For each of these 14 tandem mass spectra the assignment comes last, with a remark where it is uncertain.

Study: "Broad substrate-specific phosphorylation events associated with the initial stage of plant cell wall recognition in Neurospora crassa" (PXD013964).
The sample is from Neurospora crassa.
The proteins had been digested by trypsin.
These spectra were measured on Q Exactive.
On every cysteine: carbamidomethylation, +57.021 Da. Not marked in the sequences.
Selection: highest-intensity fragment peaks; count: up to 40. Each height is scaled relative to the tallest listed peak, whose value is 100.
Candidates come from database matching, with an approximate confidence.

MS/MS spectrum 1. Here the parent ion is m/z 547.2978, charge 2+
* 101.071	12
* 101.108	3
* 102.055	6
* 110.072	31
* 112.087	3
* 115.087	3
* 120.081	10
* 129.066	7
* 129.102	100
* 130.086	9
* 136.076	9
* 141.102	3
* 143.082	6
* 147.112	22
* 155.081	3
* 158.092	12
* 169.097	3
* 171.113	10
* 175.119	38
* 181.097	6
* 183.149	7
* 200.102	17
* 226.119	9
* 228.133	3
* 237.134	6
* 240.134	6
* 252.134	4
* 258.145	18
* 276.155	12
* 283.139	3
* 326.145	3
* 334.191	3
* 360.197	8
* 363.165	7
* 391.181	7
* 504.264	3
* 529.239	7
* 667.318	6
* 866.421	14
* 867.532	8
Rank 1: KVAQYLDEK, 0.99
Mass error: -0.4 ppm | Protein: Proline iminopeptidase (NCU07415, Q7S1F8)
Explained peaks:
* 101.071	12 (immonium Q)
* 101.108	3 (a1)
* 102.055	6 (immonium E)
* 110.072	31 (?)
* 112.087	3 (?)
* 115.087	3 (?)
* 120.081	10 (?)
* 129.066	7 (?)
* 129.102	100 (y1-H2O)
* 130.086	9 (y1-NH3)
* 136.076	9 (immonium Y)
* 141.102	3 (?)
* 143.082	6 (?)
* 147.112	22 (y1)
* 155.081	3 (?)
* 158.092	12 (?)
* 169.097	3 (?)
* 171.113	10 (?)
* 175.119	38 (?)
* 181.097	6 (?)
* 183.149	7 (?)
* 200.102	17 (?)
* 226.119	9 (?)
* 228.133	3 (?)
* 237.134	6 (?)
* 240.134	6 (?)
* 252.134	4 (?)
* 258.145	18 (y2-H2O)
* 276.155	12 (y2)
* 283.139	3 (?)
* 326.145	3 (?)
* 334.191	3 (?)
* 360.197	8 (?)
* 363.165	7 (internal AQY)
* 391.181	7 (y3)
* 504.264	3 (y4)
* 529.239	7 (?)
* 667.318	6 (?)
* 866.421	14 (y7)
* 867.532	8 (?)

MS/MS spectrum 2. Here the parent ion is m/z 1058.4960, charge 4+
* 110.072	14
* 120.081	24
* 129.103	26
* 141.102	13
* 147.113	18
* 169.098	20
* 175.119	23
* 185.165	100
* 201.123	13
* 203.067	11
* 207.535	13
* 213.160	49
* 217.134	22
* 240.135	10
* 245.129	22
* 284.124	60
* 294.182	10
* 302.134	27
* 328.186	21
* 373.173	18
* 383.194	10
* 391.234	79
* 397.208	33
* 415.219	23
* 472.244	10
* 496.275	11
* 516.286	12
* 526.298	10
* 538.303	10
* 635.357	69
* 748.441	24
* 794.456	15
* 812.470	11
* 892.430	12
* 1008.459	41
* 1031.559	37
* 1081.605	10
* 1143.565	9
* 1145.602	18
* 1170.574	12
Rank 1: IVDSVAPGDS[Phospho]ASHAGIES[Phospho]PSHSQLGGIQEVNPADIPFPFK, 0.15; IVDSVAPGDSASHAGIES[Phospho]PSHS[Phospho]QLGGIQEVNPADIPFPFK, 0.15; IVDSVAPGDSAS[Phospho]HAGIES[Phospho]PSHSQLGGIQEVNPADIPFPFK, 0.15; IVDSVAPGDSASHAGIES[Phospho]PS[Phospho]HSQLGGIQEVNPADIPFPFK, 0.15; anything else, 0.40
Positional isomers that this scan does not fully resolve.
Explained peaks for the first candidate:
* 110.072	14 (immonium H)
* 120.081	24 (immonium F)
* 129.103	26 (y1-H2O)
* 141.102	13 (internal AP-CO)
* 147.113	18 (y1)
* 169.098	20 (internal AP)
* 175.119	23 (?)
* 185.165	100 (a2)
* 201.123	13 (?)
* 203.067	11 (internal DS)
* 207.535	13 (?)
* 213.160	49 (b2)
* 217.134	22 (internal PF-CO)
* 240.135	10 (?)
* 245.129	22 (internal PF)
* 284.124	60 (internal PAD)
* 294.182	10 (y2)
* 302.134	27 (internal VDS)
* 328.186	21 (b3)
* 373.173	18 (internal DSVA)
* 383.194	10 (?)
* 391.234	79 (y3)
* 397.208	33 (b4-H2O)
* 415.219	23 (b4)
* 472.244	10 (?)
* 496.275	11 (b5-H2O)
* 516.286	12 (y9(2+))
* 526.298	10 (?)
* 538.303	10 (y4)
* 635.357	69 (y5)
* 748.441	24 (y6)
* 794.456	15 (?)
* 812.470	11 (?)
* 892.430	12 (?)
* 1008.459	41 (?)
* 1031.559	37 (y9)
* 1081.605	10 (?)
* 1143.565	9 (?)
* 1145.602	18 (y10)
* 1170.574	12 (?)

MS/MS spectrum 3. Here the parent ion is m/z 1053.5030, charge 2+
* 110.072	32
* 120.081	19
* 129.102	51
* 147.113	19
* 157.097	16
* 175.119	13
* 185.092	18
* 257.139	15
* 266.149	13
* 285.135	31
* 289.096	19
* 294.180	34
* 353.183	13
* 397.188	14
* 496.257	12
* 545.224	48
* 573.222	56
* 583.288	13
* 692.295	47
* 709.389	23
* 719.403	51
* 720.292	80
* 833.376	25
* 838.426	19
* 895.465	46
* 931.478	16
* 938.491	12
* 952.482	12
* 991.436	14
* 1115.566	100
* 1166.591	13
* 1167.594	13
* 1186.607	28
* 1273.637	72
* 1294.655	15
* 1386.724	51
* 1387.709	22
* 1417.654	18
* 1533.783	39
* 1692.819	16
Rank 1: AGCFHFISAPSPDAASITTR, 0.90
Mass error: -4.1 ppm | Protein: Aspartate aminotransferase (NCU07941, Q7S9X7)
Explained peaks:
* 110.072	32 (immonium H)
* 120.081	19 (immonium F)
* 129.102	51 (?)
* 147.113	19 (?)
* 157.097	16 (internal PS-CO)
* 175.119	13 (y1)
* 185.092	18 (internal PS)
* 257.139	15 (internal FH-CO)
* 266.149	13 (?)
* 285.135	31 (internal FH)
* 289.096	19 (b3)
* 294.180	34 (?)
* 353.183	13 (internal APSP)
* 397.188	14 (?)
* 496.257	12 (?)
* 545.224	48 (a5)
* 573.222	56 (b5)
* 583.288	13 (?)
* 692.295	47 (a6)
* 709.389	23 (?)
* 719.403	51 (y7)
* 720.292	80 (b6)
* 833.376	25 (b7)
* 838.426	19 (?)
* 895.465	46 (?)
* 931.478	16 (y9)
* 938.491	12 (?)
* 952.482	12 (?)
* 991.436	14 (b9)
* 1115.566	100 (y11)
* 1166.591	13 (?)
* 1167.594	13 (?)
* 1186.607	28 (y12)
* 1273.637	72 (y13)
* 1294.655	15 (?)
* 1386.724	51 (y14)
* 1387.709	22 (?)
* 1417.654	18 (?)
* 1533.783	39 (y15)
* 1692.819	16 (?)

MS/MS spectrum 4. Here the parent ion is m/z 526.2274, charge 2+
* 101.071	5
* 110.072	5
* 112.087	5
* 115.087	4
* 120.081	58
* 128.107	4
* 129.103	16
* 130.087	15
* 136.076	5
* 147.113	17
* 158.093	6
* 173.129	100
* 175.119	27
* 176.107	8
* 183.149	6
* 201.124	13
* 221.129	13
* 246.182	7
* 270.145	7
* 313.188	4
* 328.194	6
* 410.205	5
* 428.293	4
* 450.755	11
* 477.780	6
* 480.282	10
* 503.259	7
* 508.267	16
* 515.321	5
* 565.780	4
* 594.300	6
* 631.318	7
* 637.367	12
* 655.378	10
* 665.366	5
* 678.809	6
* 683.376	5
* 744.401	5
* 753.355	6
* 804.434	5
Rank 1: SLS[Phospho]ASS[Phospho]LVK, 0.70; SLS[Phospho]AS[Phospho]SLVK, 0.25
Positional isomers that this scan does not fully resolve.
Protein: Protein phosphatase type 1 complex subunit Hex2/Reg1 (NCU09310, V5IQL7)
Explained peaks for the first candidate:
* 101.071	5 (?)
* 110.072	5 (?)
* 112.087	5 (?)
* 115.087	4 (?)
* 120.081	58 (?)
* 128.107	4 (?)
* 129.103	16 (y1-H2O)
* 130.087	15 (y1-NH3)
* 136.076	5 (?)
* 147.113	17 (y1)
* 158.093	6 (?)
* 173.129	100 (a2)
* 175.119	27 (?)
* 176.107	8 (?)
* 183.149	6 (?)
* 201.124	13 (b2)
* 221.129	13 (?)
* 246.182	7 (y2)
* 270.145	7 (b3-H3PO4)
* 313.188	4 (?)
* 328.194	6 (?)
* 410.205	5 (?)
* 428.293	4 (y4-H3PO4)
* 450.755	11 (?)
* 477.780	6 (?)
* 480.282	10 (?)
* 503.259	7 (?)
* 508.267	16 (?)
* 515.321	5 (y5-H3PO4)
* 565.780	4 (?)
* 594.300	6 (?)
* 631.318	7 (?)
* 637.367	12 (?)
* 655.378	10 (?)
* 665.366	5 (?)
* 678.809	6 (?)
* 683.376	5 (?)
* 744.401	5 (?)
* 753.355	6 (y7-H3PO4)
* 804.434	5 (?)

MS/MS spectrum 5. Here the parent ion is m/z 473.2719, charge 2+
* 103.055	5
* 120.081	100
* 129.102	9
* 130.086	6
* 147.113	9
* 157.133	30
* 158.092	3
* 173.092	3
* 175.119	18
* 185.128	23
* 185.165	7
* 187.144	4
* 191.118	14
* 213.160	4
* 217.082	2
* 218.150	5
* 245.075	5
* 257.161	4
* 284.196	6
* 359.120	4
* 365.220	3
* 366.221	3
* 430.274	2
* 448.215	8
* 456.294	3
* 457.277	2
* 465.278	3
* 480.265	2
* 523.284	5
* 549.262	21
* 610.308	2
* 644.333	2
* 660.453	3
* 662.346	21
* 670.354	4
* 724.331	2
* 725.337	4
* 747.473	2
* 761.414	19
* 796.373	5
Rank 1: AIVLTGSER, 0.99
Mass error: +0.2 ppm | Protein: Probable enoyl-CoA hydratase, mitochondrial (NCU06448, Q7RYW9)
Explained peaks:
* 103.055	5 (?)
* 120.081	100 (?)
* 129.102	9 (?)
* 130.086	6 (?)
* 147.113	9 (?)
* 157.133	30 (a2)
* 158.092	3 (y1-NH3)
* 173.092	3 (?)
* 175.119	18 (y1)
* 185.128	23 (b2)
* 185.165	7 (?)
* 187.144	4 (?)
* 191.118	14 (?)
* 213.160	4 (?)
* 217.082	2 (?)
* 218.150	5 (?)
* 245.075	5 (?)
* 257.161	4 (?)
* 284.196	6 (b3)
* 359.120	4 (?)
* 365.220	3 (?)
* 366.221	3 (?)
* 430.274	2 (?)
* 448.215	8 (y4)
* 456.294	3 (?)
* 457.277	2 (?)
* 465.278	3 (?)
* 480.265	2 (?)
* 523.284	5 (?)
* 549.262	21 (y5)
* 610.308	2 (?)
* 644.333	2 (y6-H2O)
* 660.453	3 (?)
* 662.346	21 (y6)
* 670.354	4 (?)
* 724.331	2 (?)
* 725.337	4 (?)
* 747.473	2 (?)
* 761.414	19 (y7)
* 796.373	5 (?)

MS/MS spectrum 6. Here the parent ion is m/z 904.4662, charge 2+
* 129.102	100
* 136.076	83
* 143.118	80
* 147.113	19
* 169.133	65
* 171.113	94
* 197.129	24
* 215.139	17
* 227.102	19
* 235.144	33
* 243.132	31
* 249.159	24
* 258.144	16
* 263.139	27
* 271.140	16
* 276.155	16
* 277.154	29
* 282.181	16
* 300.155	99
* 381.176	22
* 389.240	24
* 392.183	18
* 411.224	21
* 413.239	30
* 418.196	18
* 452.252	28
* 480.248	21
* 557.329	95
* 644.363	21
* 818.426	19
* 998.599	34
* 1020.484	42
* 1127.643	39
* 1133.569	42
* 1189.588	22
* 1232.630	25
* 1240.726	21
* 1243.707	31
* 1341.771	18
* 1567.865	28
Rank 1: GIELYVLDSSSSPALEK, 0.99
Mass error: -4.0 ppm | Protein: assimilatory sulfite reductase (NADPH) (cys-2, Q7RZE3)
Explained peaks:
* 129.102	100 (y1-H2O)
* 136.076	83 (immonium Y)
* 143.118	80 (a2)
* 147.113	19 (y1)
* 169.133	65 (?)
* 171.113	94 (b2)
* 197.129	24 (?)
* 215.139	17 (internal IE-CO)
* 227.102	19 (?)
* 235.144	33 (internal YV-CO)
* 243.132	31 (internal IE)
* 249.159	24 (internal LY-CO)
* 258.144	16 (y2-H2O)
* 263.139	27 (internal YV)
* 271.140	16 (?)
* 276.155	16 (y2)
* 277.154	29 (internal LY)
* 282.181	16 (internal PAL)
* 300.155	99 (b3)
* 381.176	22 (?)
* 389.240	24 (y3)
* 392.183	18 (?)
* 411.224	21 (internal PALE)
* 413.239	30 (b4)
* 418.196	18 (?)
* 452.252	28 (?)
* 480.248	21 (?)
* 557.329	95 (y5)
* 644.363	21 (y6)
* 818.426	19 (y8)
* 998.599	34 (?)
* 1020.484	42 (y10)
* 1127.643	39 (?)
* 1133.569	42 (y11)
* 1189.588	22 (?)
* 1232.630	25 (y12)
* 1240.726	21 (?)
* 1243.707	31 (?)
* 1341.771	18 (?)
* 1567.865	28 (?)

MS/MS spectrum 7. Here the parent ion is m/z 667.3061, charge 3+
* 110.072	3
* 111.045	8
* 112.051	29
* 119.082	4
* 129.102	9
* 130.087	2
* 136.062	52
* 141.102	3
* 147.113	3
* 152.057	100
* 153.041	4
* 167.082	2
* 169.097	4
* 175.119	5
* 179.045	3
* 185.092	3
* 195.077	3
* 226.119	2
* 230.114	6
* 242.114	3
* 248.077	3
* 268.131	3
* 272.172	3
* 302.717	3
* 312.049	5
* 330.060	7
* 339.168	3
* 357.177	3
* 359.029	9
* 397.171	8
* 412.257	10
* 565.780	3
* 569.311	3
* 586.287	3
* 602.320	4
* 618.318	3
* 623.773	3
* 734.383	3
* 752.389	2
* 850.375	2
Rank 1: TQPSTAPAPPSDPSSS[Phospho]PPAK, 0.65; TQPSTAPAPPSDPSS[Phospho]SPPAK, 0.15; TQPSTAPAPPSDPS[Phospho]SSPPAK, 0.05
Positional isomers that this scan does not fully resolve.
Protein: RRM domain-containing protein (NCU02286, Q7S583)
Explained peaks for the first candidate:
* 110.072	3 (?)
* 111.045	8 (?)
* 112.051	29 (?)
* 119.082	4 (?)
* 129.102	9 (y1-H2O)
* 130.087	2 (y1-NH3)
* 136.062	52 (?)
* 141.102	3 (?)
* 147.113	3 (y1)
* 152.057	100 (?)
* 153.041	4 (?)
* 167.082	2 (?)
* 169.097	4 (?)
* 175.119	5 (?)
* 179.045	3 (?)
* 185.092	3 (?)
* 195.077	3 (?)
* 226.119	2 (?)
* 230.114	6 (b2)
* 242.114	3 (?)
* 248.077	3 (?)
* 268.131	3 (?)
* 272.172	3 (?)
* 302.717	3 (?)
* 312.049	5 (?)
* 330.060	7 (?)
* 339.168	3 (?)
* 357.177	3 (?)
* 359.029	9 (?)
* 397.171	8 (b4-NH3)
* 412.257	10 (y4)
* 565.780	3 (?)
* 569.311	3 (?)
* 586.287	3 (b6)
* 602.320	4 (?)
* 618.318	3 (?)
* 623.773	3 (y12(2+))
* 734.383	3 (?)
* 752.389	2 (y8-H3PO4)
* 850.375	2 (y8)

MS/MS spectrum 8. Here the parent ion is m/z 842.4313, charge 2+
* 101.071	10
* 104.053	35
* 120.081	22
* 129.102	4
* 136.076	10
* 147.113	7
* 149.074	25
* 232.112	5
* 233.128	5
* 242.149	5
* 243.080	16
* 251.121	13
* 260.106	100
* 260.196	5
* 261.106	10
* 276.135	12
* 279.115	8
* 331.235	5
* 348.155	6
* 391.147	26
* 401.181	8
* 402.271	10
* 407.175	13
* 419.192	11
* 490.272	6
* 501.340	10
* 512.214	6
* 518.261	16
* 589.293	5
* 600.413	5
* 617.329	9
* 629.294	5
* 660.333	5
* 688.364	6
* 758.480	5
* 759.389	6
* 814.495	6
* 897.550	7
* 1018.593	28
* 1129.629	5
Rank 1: MQMFQPYSAVVAALK, 0.99
Mass error: -2.6 ppm | Protein: RNA-binding La domain-containing protein (NCU08295, Q7SA91)
Explained peaks:
* 101.071	10 (immonium Q)
* 104.053	35 (immonium M)
* 120.081	22 (immonium F)
* 129.102	4 (y1-H2O)
* 136.076	10 (immonium Y)
* 147.113	7 (y1)
* 149.074	25 (?)
* 232.112	5 (a2)
* 233.128	5 (?)
* 242.149	5 (internal VAA)
* 243.080	16 (b2-NH3)
* 251.121	13 (internal MF-CO)
* 260.106	100 (b2)
* 260.196	5 (y2)
* 261.106	10 (?)
* 276.135	12 (internal FQ)
* 279.115	8 (internal MF)
* 331.235	5 (y3)
* 348.155	6 (internal PYS)
* 391.147	26 (b3)
* 401.181	8 (?)
* 402.271	10 (y4)
* 407.175	13 (internal QMF)
* 419.192	11 (internal PYSA)
* 490.272	6 (?)
* 501.340	10 (y5)
* 512.214	6 (?)
* 518.261	16 (internal PYSAV)
* 589.293	5 (?)
* 600.413	5 (y6)
* 617.329	9 (internal PYSAVV)
* 629.294	5 (?)
* 660.333	5 (?)
* 688.364	6 (?)
* 758.480	5 (y8)
* 759.389	6 (?)
* 814.495	6 (?)
* 897.550	7 (?)
* 1018.593	28 (y10)
* 1129.629	5 (y11-NH3)

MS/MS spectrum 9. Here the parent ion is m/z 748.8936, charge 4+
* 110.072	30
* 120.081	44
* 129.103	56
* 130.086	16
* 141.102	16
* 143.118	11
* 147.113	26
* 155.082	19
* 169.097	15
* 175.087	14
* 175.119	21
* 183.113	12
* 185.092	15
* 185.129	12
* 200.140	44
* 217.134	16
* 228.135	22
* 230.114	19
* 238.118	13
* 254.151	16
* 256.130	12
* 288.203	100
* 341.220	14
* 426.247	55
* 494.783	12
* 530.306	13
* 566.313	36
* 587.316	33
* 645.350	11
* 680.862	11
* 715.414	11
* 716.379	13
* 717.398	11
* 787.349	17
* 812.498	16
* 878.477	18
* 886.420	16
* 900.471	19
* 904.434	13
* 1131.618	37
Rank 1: RSS[Phospho]IPPSVLSATTAIAAGTPGVYKPSDLR, 0.55; RS[Phospho]SIPPSVLSATTAIAAGTPGVYKPSDLR, 0.35
Positional isomers that this scan does not fully resolve.
Protein: Transcription factor MST12 (pp-1, Q1K623)
Explained peaks for the first candidate:
* 110.072	30 (?)
* 120.081	44 (?)
* 129.103	56 (?)
* 130.086	16 (?)
* 141.102	16 (?)
* 143.118	11 (?)
* 147.113	26 (?)
* 155.082	19 (internal PG)
* 169.097	15 (?)
* 175.087	14 (?)
* 175.119	21 (y1)
* 183.113	12 (?)
* 185.092	15 (internal PS)
* 185.129	12 (internal AI)
* 200.140	44 (?)
* 217.134	16 (?)
* 228.135	22 (?)
* 230.114	19 (internal AGT)
* 238.118	13 (internal GTP-H2O)
* 254.151	16 (internal PGV)
* 256.130	12 (internal GTP)
* 288.203	100 (y2)
* 341.220	14 (?)
* 426.247	55 (b4-H3PO4)
* 494.783	12 (?)
* 530.306	13 (?)
* 566.313	36 (y10(2+))
* 587.316	33 (y5)
* 645.350	11 (y12(2+))
* 680.862	11 (y13(2+))
* 715.414	11 (y6)
* 716.379	13 (y14(2+))
* 717.398	11 (?)
* 787.349	17 (b7-H2O)
* 812.498	16 (?)
* 878.477	18 (y7)
* 886.420	16 (b8-H2O)
* 900.471	19 (?)
* 904.434	13 (b8)
* 1131.618	37 (y10)

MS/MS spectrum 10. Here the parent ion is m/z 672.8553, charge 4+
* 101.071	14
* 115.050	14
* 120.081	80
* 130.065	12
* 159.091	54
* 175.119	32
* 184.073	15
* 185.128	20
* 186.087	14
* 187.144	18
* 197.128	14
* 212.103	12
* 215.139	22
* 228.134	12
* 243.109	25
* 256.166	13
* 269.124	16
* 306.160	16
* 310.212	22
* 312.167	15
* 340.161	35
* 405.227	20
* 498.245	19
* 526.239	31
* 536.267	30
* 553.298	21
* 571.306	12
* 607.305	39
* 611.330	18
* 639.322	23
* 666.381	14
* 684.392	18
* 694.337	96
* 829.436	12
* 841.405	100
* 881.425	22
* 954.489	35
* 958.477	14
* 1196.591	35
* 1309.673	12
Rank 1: ITIVEAGVAPGGGAWLGGQLFSAMVMR, 0.90
Mass error: -0.2 ppm | Protein: Thiamine thiazole synthase (NCU06110, Q1K6I4)
Explained peaks:
* 101.071	14 (immonium Q)
* 115.050	14 (internal GG)
* 120.081	80 (immonium F)
* 130.065	12 (?)
* 159.091	54 (immonium W)
* 175.119	32 (y1)
* 184.073	15 (?)
* 185.128	20 (?)
* 186.087	14 (internal GQ)
* 187.144	18 (a2)
* 197.128	14 (b2-H2O)
* 212.103	12 (internal PGG)
* 215.139	22 (b2)
* 228.134	12 (internal AGV)
* 243.109	25 (internal GGQ)
* 256.166	13 (?)
* 269.124	16 (internal PGGG)
* 306.160	16 (y2)
* 310.212	22 (b3-H2O)
* 312.167	15 (?)
* 340.161	35 (internal PGGGA)
* 405.227	20 (y3)
* 498.245	19 (?)
* 526.239	31 (internal PGGGAW)
* 536.267	30 (y4)
* 553.298	21 (?)
* 571.306	12 (?)
* 607.305	39 (y5)
* 611.330	18 (?)
* 639.322	23 (?)
* 666.381	14 (b7-H2O)
* 684.392	18 (b7)
* 694.337	96 (y6)
* 829.436	12 (?)
* 841.405	100 (y7)
* 881.425	22 (?)
* 954.489	35 (y8)
* 958.477	14 (?)
* 1196.591	35 (y11)
* 1309.673	12 (y12)

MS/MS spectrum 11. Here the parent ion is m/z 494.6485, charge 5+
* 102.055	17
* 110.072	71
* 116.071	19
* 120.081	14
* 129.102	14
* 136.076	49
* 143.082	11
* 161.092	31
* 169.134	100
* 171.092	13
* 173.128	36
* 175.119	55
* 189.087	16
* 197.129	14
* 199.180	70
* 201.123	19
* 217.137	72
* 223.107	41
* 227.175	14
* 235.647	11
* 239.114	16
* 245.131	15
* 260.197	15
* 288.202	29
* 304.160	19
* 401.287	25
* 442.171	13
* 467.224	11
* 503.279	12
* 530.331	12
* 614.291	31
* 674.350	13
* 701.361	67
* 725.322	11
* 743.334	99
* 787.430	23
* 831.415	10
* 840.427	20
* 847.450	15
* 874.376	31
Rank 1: TSSYLTHPVFNTHHSETELLR, 0.90
Mass error: -0.9 ppm | Protein: Glycine cleavage system P protein (NCU02475, Q7SG89)
Explained peaks:
* 102.055	17 (immonium E)
* 110.072	71 (immonium H)
* 116.071	19 (?)
* 120.081	14 (immonium F)
* 129.102	14 (?)
* 136.076	49 (immonium Y)
* 143.082	11 (?)
* 161.092	31 (a2)
* 169.134	100 (?)
* 171.092	13 (?)
* 173.128	36 (?)
* 175.119	55 (y1)
* 189.087	16 (b2)
* 197.129	14 (?)
* 199.180	70 (?)
* 201.123	19 (?)
* 217.137	72 (?)
* 223.107	41 (?)
* 227.175	14 (?)
* 235.647	11 (?)
* 239.114	16 (?)
* 245.131	15 (?)
* 260.197	15 (?)
* 288.202	29 (y2)
* 304.160	19 (?)
* 401.287	25 (y3)
* 442.171	13 (?)
* 467.224	11 (?)
* 503.279	12 (?)
* 530.331	12 (y4)
* 614.291	31 (?)
* 674.350	13 (?)
* 701.361	67 (?)
* 725.322	11 (?)
* 743.334	99 (?)
* 787.430	23 (?)
* 831.415	10 (y14-H2O(2+))
* 840.427	20 (y14(2+))
* 847.450	15 (y7)
* 874.376	31 (?)

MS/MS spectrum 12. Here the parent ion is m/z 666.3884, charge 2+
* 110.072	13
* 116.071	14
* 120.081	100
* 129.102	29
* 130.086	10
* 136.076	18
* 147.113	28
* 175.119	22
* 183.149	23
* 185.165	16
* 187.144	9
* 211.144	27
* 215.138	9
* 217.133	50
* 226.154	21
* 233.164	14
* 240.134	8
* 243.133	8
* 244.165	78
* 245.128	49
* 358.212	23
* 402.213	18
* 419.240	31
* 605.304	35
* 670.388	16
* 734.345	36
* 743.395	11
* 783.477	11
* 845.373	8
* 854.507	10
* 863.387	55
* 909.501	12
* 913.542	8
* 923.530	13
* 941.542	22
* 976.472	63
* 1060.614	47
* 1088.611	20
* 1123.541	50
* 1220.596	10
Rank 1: SRIEALLASFPK, 0.99
Mass error: +1.0 ppm | Protein: Coatomer subunit delta (NCU00493, Q7RWT5)
Explained peaks:
* 110.072	13 (?)
* 116.071	14 (?)
* 120.081	100 (immonium F)
* 129.102	29 (y1-H2O)
* 130.086	10 (y1-NH3)
* 136.076	18 (?)
* 147.113	28 (y1)
* 175.119	22 (?)
* 183.149	23 (?)
* 185.165	16 (?)
* 187.144	9 (?)
* 211.144	27 (?)
* 215.138	9 (?)
* 217.133	50 (?)
* 226.154	21 (y2-H2O)
* 233.164	14 (?)
* 240.134	8 (?)
* 243.133	8 (?)
* 244.165	78 (y2)
* 245.128	49 (?)
* 358.212	23 (?)
* 402.213	18 (?)
* 419.240	31 (?)
* 605.304	35 (?)
* 670.388	16 (b6)
* 734.345	36 (?)
* 743.395	11 (?)
* 783.477	11 (b7)
* 845.373	8 (?)
* 854.507	10 (b8)
* 863.387	55 (?)
* 909.501	12 (?)
* 913.542	8 (a9)
* 923.530	13 (b9-H2O)
* 941.542	22 (b9)
* 976.472	63 (?)
* 1060.614	47 (a10)
* 1088.611	20 (b10)
* 1123.541	50 (?)
* 1220.596	10 (?)

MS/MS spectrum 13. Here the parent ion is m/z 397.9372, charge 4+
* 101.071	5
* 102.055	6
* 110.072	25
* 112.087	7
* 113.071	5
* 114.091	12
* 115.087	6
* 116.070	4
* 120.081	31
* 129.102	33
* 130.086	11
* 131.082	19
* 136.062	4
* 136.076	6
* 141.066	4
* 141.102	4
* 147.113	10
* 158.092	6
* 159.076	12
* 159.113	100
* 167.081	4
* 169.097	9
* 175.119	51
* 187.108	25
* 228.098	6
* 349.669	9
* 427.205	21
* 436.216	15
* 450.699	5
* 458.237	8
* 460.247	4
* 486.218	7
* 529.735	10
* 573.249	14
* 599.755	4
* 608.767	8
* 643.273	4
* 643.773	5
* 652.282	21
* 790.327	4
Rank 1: SVVSASSASDRDHDR, 0.99
Mass error: -2.5 ppm | Protein: DUF8035 domain-containing protein (NCU00627, Q7SI25)
Explained peaks:
* 101.071	5 (?)
* 102.055	6 (?)
* 110.072	25 (immonium H)
* 112.087	7 (immonium R-NH3)
* 113.071	5 (?)
* 114.091	12 (?)
* 115.087	6 (?)
* 116.070	4 (?)
* 120.081	31 (?)
* 129.102	33 (?)
* 130.086	11 (?)
* 131.082	19 (internal SA-CO)
* 136.062	4 (?)
* 136.076	6 (?)
* 141.066	4 (internal SA-H2O)
* 141.102	4 (?)
* 147.113	10 (?)
* 158.092	6 (y1-NH3)
* 159.076	12 (internal SA)
* 159.113	100 (a2)
* 167.081	4 (?)
* 169.097	9 (b2-H2O)
* 175.119	51 (y1)
* 187.108	25 (b2)
* 228.098	6 (?)
* 349.669	9 (y5(2+))
* 427.205	21 (y3)
* 436.216	15 (?)
* 450.699	5 (y7(2+))
* 458.237	8 (?)
* 460.247	4 (?)
* 486.218	7 (y8(2+))
* 529.735	10 (y9(2+))
* 573.249	14 (y10(2+))
* 599.755	4 (?)
* 608.767	8 (y11(2+))
* 643.273	4 (y12-H2O(2+))
* 643.773	5 (y12-NH3(2+))
* 652.282	21 (y12(2+))
* 790.327	4 (?)

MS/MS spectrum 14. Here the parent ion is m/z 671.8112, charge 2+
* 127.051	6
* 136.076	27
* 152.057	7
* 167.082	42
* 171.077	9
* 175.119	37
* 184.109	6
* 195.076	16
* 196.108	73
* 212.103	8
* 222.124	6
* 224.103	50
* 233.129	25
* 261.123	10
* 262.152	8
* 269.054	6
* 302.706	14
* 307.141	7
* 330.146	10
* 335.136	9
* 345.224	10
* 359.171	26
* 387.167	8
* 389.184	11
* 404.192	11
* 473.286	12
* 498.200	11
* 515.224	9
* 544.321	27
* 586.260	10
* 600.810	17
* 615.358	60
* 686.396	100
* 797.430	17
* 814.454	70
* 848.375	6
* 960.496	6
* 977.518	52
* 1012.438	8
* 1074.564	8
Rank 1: TS[Phospho]PYQAAAQAVR, 0.85; T[Phospho]SPYQAAAQAVR, 0.15
Positional isomers that this scan does not fully resolve.
Mass error: +0.0 ppm | Protein: DNA methylation modulator-2 (dmm-2, V5INX9)
Explained peaks for the first candidate:
* 127.051	6 (?)
* 136.076	27 (immonium Y)
* 152.057	7 (?)
* 167.082	42 (?)
* 171.077	9 (b2-H3PO4)
* 175.119	37 (y1)
* 184.109	6 (?)
* 195.076	16 (?)
* 196.108	73 (?)
* 212.103	8 (?)
* 222.124	6 (?)
* 224.103	50 (?)
* 233.129	25 (internal PY-CO)
* 261.123	10 (internal PY)
* 262.152	8 (?)
* 269.054	6 (b2)
* 302.706	14 (?)
* 307.141	7 (?)
* 330.146	10 (?)
* 335.136	9 (?)
* 345.224	10 (y3)
* 359.171	26 (?)
* 387.167	8 (?)
* 389.184	11 (internal PYQ)
* 404.192	11 (?)
* 473.286	12 (y4)
* 498.200	11 (?)
* 515.224	9 (?)
* 544.321	27 (y5)
* 586.260	10 (?)
* 600.810	17 (?)
* 615.358	60 (y6)
* 686.396	100 (y7)
* 797.430	17 (y8-NH3)
* 814.454	70 (y8)
* 848.375	6 (?)
* 960.496	6 (y9-NH3)
* 977.518	52 (y9)
* 1012.438	8 (?)
* 1074.564	8 (y10)